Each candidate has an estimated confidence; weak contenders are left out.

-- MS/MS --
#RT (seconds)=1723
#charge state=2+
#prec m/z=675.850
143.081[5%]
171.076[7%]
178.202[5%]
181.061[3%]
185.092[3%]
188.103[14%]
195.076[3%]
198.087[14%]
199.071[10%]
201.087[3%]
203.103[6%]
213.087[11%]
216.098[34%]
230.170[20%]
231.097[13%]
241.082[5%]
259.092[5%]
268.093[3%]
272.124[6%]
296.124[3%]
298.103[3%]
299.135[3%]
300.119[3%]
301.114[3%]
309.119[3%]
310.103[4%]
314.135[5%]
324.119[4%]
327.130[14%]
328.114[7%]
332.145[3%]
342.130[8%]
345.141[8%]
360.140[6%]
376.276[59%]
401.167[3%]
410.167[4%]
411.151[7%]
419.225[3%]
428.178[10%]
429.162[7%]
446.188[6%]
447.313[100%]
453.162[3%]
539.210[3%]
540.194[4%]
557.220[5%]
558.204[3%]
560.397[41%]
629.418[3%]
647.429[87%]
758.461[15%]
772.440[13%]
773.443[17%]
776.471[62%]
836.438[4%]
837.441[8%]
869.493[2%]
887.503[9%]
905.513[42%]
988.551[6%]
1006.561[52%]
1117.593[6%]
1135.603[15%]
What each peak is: 376.276 -> y1, 447.313 -> y2, 560.397 -> y3, 647.429 -> y4, 776.471 -> y5, 905.513 -> y6, 1006.561 -> y7, 1135.603 -> y8, 216.098 -> b2, 345.141 -> b3, 446.188 -> b4, 629.418 -> y4-H2O, 758.461 -> y5-H2O, 887.503 -> y6-H2O, 988.551 -> y7-H2O, 1117.593 -> y8-H2O, 198.087 -> b2-H2O, 199.071 -> b2-NH3, 327.130 -> b3-H2O, 328.114 -> b3-NH3, 428.178 -> b4-H2O, 429.162 -> b4-NH3, 557.220 -> b5-H2O, 558.204 -> b5-NH3, 188.103 -> a2, 203.103 -> internal TE-CO, 213.087 -> internal TE-H2O, 231.097 -> internal TE, 241.082 -> internal EE-H2O, 259.092 -> internal EE, 314.135 -> internal TET-H2O, 332.145 -> internal TET, 342.130 -> internal ETE-H2O, 360.140 -> internal ETE, 230.170 -> intact tag
Best candidate: NTETEESLAK[+229.1629] (prob. 99%)
Mods: a TMT 6/10/11-plex tag on K10 | Calculated monoisotopic mass: 1349.6877 Da | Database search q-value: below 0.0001 | Source protein: Guanylate kinase (Guk1, Q64520) | Location: 138-147 | Species: Mus musculus | Neutral mass: 1349.685 Da | Residues whose order the peaks leave open: N1-T2

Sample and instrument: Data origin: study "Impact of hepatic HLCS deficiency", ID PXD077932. The sample analysed here came from Mus musculus. Conditions of this sample: run type: fraction series; material: liver; genotype: Hlcs floxed; time: 24 h fasted; tmt mix: eGFP-injected control and iCre-injected Hlcs liver knockout; fraction: 20. Proteins were subjected to digestion with trypsin. The mass spectrometer used was Orbitrap Fusion Lumos, with HCD as the fragmentation method.